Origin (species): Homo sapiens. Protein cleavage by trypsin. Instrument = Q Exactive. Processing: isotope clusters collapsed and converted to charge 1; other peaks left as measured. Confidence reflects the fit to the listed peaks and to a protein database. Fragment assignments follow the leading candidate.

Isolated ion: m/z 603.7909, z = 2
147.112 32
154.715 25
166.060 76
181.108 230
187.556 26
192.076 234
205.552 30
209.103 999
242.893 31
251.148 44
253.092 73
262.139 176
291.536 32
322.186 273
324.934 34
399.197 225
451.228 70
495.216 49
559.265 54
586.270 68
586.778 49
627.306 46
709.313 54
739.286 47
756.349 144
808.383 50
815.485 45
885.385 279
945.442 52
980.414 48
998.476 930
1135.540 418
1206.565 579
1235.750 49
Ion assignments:
y1 147.112
a2 181.108
b2 209.103
int(HL) 251.148
int(HD) 253.092
y2 262.139
b3 322.186
y3 399.197
b4 451.228
int(EEVH) 495.216
y9-18(2+) 559.265
y5 627.306
b6 709.313
y6 756.349
b7 808.383
y7 885.385
b8 945.442
y8 998.476
y9 1135.540
precursor 1206.565
Rank 1: AHLEEEVHDK
Chance of being right: 99%
Modified residues: none
Elemental formula: C51H79N15O19
Explained intensity: 86%
Bonds covered: 9 of 9
Taxon: Homo sapiens
Precursor neutral mass: 1205.567 Da
Cleavage: one end was not made by the enzyme